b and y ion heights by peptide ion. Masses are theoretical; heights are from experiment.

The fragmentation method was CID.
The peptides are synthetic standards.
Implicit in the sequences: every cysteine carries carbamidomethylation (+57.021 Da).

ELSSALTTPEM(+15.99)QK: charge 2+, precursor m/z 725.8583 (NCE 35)
[243.134, 1] (b2);[275.171, 1] (y2);[330.166, 1] (b3);[375.179, 1] (y6++);[417.198, 1] (b4);[422.207, 5] (y3)
[482.244, 1] (y8++);[488.235, 8] (b5);[551.249, 1] (y4);[561.279, 2] (y10++);[601.319, 17] (b6);[604.795, 6] (y11++)
[648.302, 100] (y5);[661.337, 1] (y12++);[702.367, 15] (b7);[749.350, 57] (y6);[803.415, 18] (b8);[850.398, 63] (y7)
[900.467, 1] (b9);[963.482, 33] (y8);[1029.510, 2] (b10);[1034.519, 6] (y9);[1121.551, 5] (y10);[1176.545, 2] (b11)
[1208.583, 5] (y11);[1304.604, 3] (b12);[1321.667, 1] (y12)

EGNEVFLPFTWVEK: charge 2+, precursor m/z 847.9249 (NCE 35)
[276.155, 1] (y2);[301.114, 1] (b3);[375.224, 4] (y3);[430.157, 3] (b4);[510.282, 1] (y8++);[529.225, 9] (b5)
[561.303, 6] (y4);[633.350, 1] (y10++);[662.351, 6] (y5);[676.294, 8] (b6);[783.404, 1] (y13++);[789.378, 17] (b7)
[809.419, 2] (y6);[886.430, 1] (b8);[906.472, 100] (y7);[1019.556, 39] (y8);[1033.499, 3] (b9);[1134.547, 3] (b10)
[1166.625, 67] (y9);[1265.693, 11] (y10);[1320.626, 3] (b11);[1394.735, 1] (y11);[1419.694, 3] (b12);[1508.778, 1] (y12)
[1548.737, 2] (b13);[1565.800, 1] (y13)

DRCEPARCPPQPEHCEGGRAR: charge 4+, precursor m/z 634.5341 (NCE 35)
[215.786, 1] (y6+++);[230.143, 1] (y4++);[246.156, 2] (y2);[258.654, 12] (y5++);[269.129, 1] (y7+++);[272.135, 3] (b2)
[281.108, 1] (b4++);[314.816, 1] (y8+++);[323.175, 4] (y6++);[329.634, 3] (b5++);[349.148, 1] (b8+++);[357.830, 1] (y9+++)
[390.181, 2] (y10+++);[402.257, 1] (y3);[403.190, 6] (y7++);[413.850, 1] (b10+++);[432.166, 3] (b3);[432.867, 2] (y11+++)
[443.203, 20] (b7++);[456.536, 5] (b11+++);[459.279, 2] (y4);[465.218, 2] (y12+++);[471.720, 49] (y8++);[497.569, 14] (y13+++)
[516.300, 11] (y5);[523.219, 24] (b8++);[561.209, 35] (b4);[571.745, 8] (b9++);[577.588, 19] (b14+++);[584.767, 42] (y10++)
[602.946, 13] (y15+++);[620.271, 13] (b10++);[645.343, 6] (y6);[648.797, 4] (y11++);[658.261, 1] (b5);[658.976, 100] (y17+++)
[673.945, 9] (b16+++);[684.301, 28] (b11++);[692.953, 3] (b17+++);[697.323, 16] (y12++);[701.990, 5] (y18+++);[711.960, 15] (b18+++)
[729.298, 9] (b6);[732.827, 9] (b12++);[745.849, 35] (y13++);[755.334, 44] (y19+++);[763.993, 19] (b19+++);[787.672, 17] (b20+++)
[797.348, 77] (b13++);[805.373, 10] (y7);[807.367, 6] (y20+++);[825.865, 24] (y14++);[865.878, 12] (b14++);[885.400, 2] (b7)
[903.915, 1] (y15++);[939.434, 1] (y16++);[942.432, 4] (y8);[1010.415, 13] (b16++);[1045.430, 1] (b8);[1052.482, 1] (y18++)
[1071.475, 1] (y9);[1132.497, 1] (y19++);[1142.483, 1] (b9);[1168.528, 2] (y10);[1296.586, 1] (y11)

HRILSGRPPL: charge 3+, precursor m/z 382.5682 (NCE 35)
[132.102, 3] (y1);[147.587, 13] (b2++);[204.129, 46] (b3++);[229.155, 15] (y2);[241.658, 1] (y4++);[260.671, 53] (b4++)
[270.169, 1] (y5++);[294.167, 35] (b2);[304.187, 26] (b5++);[313.685, 11] (y6++);[326.207, 29] (y3);[370.227, 2] (y7++)
[407.251, 21] (b3);[410.749, 42] (b7++);[459.275, 17] (b8++);[482.309, 6] (y4);[504.819, 65] (y9++);[520.335, 16] (b4)
[539.330, 50] (y5);[607.367, 1] (b5);[626.362, 100] (y6);[664.389, 2] (b6);[739.446, 8] (y7);[820.490, 1] (b7)
[852.530, 4] (y8)

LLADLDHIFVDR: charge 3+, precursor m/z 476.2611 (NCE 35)
[175.119, 1] (y1);[195.111, 1] (y3++);[227.175, 6] (b2);[268.645, 1] (y4++);[290.146, 1] (y2);[298.213, 1] (b3)
[325.187, 1] (y5++);[389.214, 1] (y3);[393.716, 1] (y6++);[413.239, 1] (b4);[446.250, 1] (b8++);[451.230, 1] (y7++)
[507.772, 2] (y8++);[519.785, 1] (b9++);[526.324, 1] (b5);[536.283, 1] (y4);[565.285, 4] (y9++);[600.804, 100] (y10++)
[626.832, 1] (b11++);[641.350, 1] (b6);[649.367, 1] (y5);[657.346, 9] (y11++);[778.409, 1] (b7);[786.426, 1] (y6)
[891.493, 1] (b8);[901.453, 1] (y7);[1014.537, 1] (y8);[1038.562, 1] (b9)

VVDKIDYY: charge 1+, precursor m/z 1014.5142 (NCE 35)
[314.171, 1] (b3);[345.145, 1] (y2);[442.266, 9] (b4);[460.171, 1] (y3);[555.350, 31] (b5);[573.255, 1] (y4)
[670.377, 31] (b6);[701.350, 7] (y5);[816.377, 16] (y6);[833.440, 100] (b7);[915.446, 1] (y7)

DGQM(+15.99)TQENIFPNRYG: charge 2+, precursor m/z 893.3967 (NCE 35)
[301.114, 1] (b3);[395.204, 2] (y3);[448.150, 1] (b4);[509.247, 3] (y4);[549.197, 1] (b5);[555.272, 1] (y9++)
[606.299, 100] (y5);[619.302, 2] (y10++);[677.256, 3] (b6);[743.343, 1] (y12++);[753.368, 59] (y6);[774.349, 10] (b13++)
[806.299, 5] (b7);[807.372, 5] (y13++);[835.883, 5] (y14++);[855.881, 19] (b14++);[866.452, 9] (y7);[920.341, 2] (b8)
[980.495, 8] (y8);[1033.426, 24] (b9);[1109.537, 5] (y9);[1180.494, 31] (b10);[1237.596, 3] (y10);[1277.547, 1] (b11)
[1338.644, 2] (y11);[1391.590, 1] (b12);[1485.679, 1] (y12);[1547.691, 1] (b13);[1613.738, 1] (y13)

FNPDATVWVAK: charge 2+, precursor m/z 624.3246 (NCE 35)
[218.150, 1] (y2);[262.119, 31] (b2);[317.218, 1] (y3);[352.211, 1] (y6++);[359.171, 1] (b3);[445.243, 1] (y8++)
[474.198, 1] (b4);[493.769, 76] (y9++);[503.298, 5] (y4);[545.235, 2] (b5);[550.790, 3] (y10++);[602.366, 4] (y5)
[646.283, 1] (b6);[703.414, 5] (y6);[745.352, 2] (b7);[774.451, 2] (y7);[889.478, 2] (y8);[931.431, 1] (b8)
[986.531, 100] (y9);[1030.499, 1] (b9);[1100.573, 1] (y10);[1101.536, 1] (b10)

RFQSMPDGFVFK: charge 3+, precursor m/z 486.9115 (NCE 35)
[147.113, 1] (y1);[197.128, 1] (y3++);[216.621, 1] (b3++);[260.137, 5] (b4++);[294.181, 1] (y2);[299.173, 1] (y5++)
[304.177, 1] (b2);[325.658, 21] (b5++);[374.184, 2] (b6++);[393.250, 1] (y3);[405.213, 100] (y7++);[431.697, 1] (b7++)
[432.235, 3] (b3);[460.208, 2] (b8++);[470.733, 5] (y8++);[514.250, 1] (y9++);[519.267, 28] (b4);[533.742, 1] (b9++)
[540.318, 1] (y4);[583.277, 2] (b10++);[597.340, 2] (y5);[650.308, 42] (b5);[656.811, 2] (b11++);[712.366, 3] (y6)
[747.361, 1] (b6);[809.419, 68] (y7);[862.388, 1] (b7);[919.409, 1] (b8);[940.460, 1] (y8);[1027.492, 1] (y9)
[1066.477, 1] (b9);[1165.546, 1] (b10)

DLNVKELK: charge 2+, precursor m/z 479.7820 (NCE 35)
[147.113, 6] (y1);[229.118, 7] (b2);[260.197, 78] (y2);[343.161, 16] (b3);[365.727, 30] (y6++);[389.239, 6] (y3)
[406.729, 1] (b7++);[422.269, 69] (y7++);[442.230, 14] (b4);[517.334, 20] (y4);[570.325, 6] (b5);[616.403, 17] (y5)
[699.367, 100] (b6);[730.446, 41] (y6);[812.451, 14] (b7);[843.530, 1] (y7)

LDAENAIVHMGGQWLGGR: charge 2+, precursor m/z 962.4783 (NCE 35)
[289.162, 3] (y3);[300.155, 1] (b3);[402.246, 2] (y4);[429.198, 2] (b4);[481.237, 1] (y9++);[482.248, 3] (b9++)
[543.241, 2] (b5);[549.767, 3] (y10++);[576.279, 1] (b11++);[588.325, 7] (y5);[599.301, 1] (y11++);[614.278, 8] (b6)
[655.843, 2] (y12++);[691.362, 4] (y13++);[716.384, 3] (y6);[727.362, 8] (b7);[748.383, 14] (y14++);[773.405, 11] (y7)
[812.904, 5] (y15++);[818.401, 2] (b15++);[826.430, 8] (b8);[830.427, 47] (y8);[846.912, 2] (b16++);[848.423, 97] (y16++)
[875.422, 2] (b17++);[905.936, 6] (y17++);[961.467, 1] (y9);[963.489, 1] (b9);[1094.530, 20] (b10);[1098.526, 100] (y10)
[1151.551, 6] (b11);[1197.595, 72] (y11);[1208.573, 4] (b12);[1310.679, 21] (y12);[1336.631, 6] (b13);[1381.716, 6] (y13)
[1495.759, 3] (y14);[1522.711, 4] (b14);[1624.801, 1] (y15);[1635.795, 7] (b15);[1692.816, 1] (b16);[1695.838, 1] (y16)
[1749.838, 2] (b17)

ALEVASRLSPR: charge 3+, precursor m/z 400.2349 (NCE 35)
[175.119, 1] (y1);[180.106, 1] (y3++);[185.128, 10] (b2);[236.648, 1] (y4++);[272.172, 1] (y2);[314.171, 3] (b3)
[358.214, 2] (y6++);[359.204, 1] (y3);[364.208, 3] (b7++);[393.733, 9] (y7++);[413.239, 1] (b4);[420.751, 1] (b8++)
[443.267, 18] (y8++);[464.267, 1] (b9++);[472.288, 2] (y4);[484.277, 1] (b5);[507.788, 100] (y9++);[564.330, 2] (y10++)
[571.309, 1] (b6);[628.389, 1] (y5);[715.421, 1] (y6);[727.410, 1] (b7);[840.494, 1] (b8)